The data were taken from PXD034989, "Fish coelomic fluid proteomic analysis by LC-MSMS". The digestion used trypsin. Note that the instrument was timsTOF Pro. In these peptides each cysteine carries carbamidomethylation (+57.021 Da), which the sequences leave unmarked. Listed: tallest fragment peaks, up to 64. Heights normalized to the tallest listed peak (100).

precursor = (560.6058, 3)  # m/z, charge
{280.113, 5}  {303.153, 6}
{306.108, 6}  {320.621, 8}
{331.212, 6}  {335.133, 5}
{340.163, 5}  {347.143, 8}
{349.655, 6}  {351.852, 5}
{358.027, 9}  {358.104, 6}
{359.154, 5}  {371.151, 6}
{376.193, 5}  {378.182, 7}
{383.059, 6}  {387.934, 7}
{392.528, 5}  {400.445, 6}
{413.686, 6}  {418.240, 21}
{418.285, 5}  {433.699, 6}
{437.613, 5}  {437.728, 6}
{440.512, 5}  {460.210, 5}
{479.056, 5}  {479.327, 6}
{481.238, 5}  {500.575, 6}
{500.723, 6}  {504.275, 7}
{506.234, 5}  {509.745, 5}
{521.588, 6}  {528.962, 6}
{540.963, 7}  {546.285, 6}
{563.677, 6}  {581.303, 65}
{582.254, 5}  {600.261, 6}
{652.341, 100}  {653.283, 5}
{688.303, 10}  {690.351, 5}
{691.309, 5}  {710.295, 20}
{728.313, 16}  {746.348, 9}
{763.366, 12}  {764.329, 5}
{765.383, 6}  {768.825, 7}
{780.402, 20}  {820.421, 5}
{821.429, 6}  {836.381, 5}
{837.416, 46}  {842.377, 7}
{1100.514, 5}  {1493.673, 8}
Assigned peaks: y3 +VGR 331.212, y4 +S 418.240, y5 +Y 581.303, y6 +A 652.341, y7 +Q 780.402, y8 +G 837.416, b3 +DKD 359.154, y7-NH3 763.366, b7-H2O 728.313, b8-NH3^2 413.686, int. GPGQ 340.163
Sequence: DKDQTTGPGQAYSVGR
P(correct): 90%
Modified residues: none
Molecular formula: C69H110N22O27
Theoretical neutral mass: 1678.7911 Da
Bond coverage: 7 of 15
Order not fixed by the main ion series: D1-D3, Q4-P8, V14-R16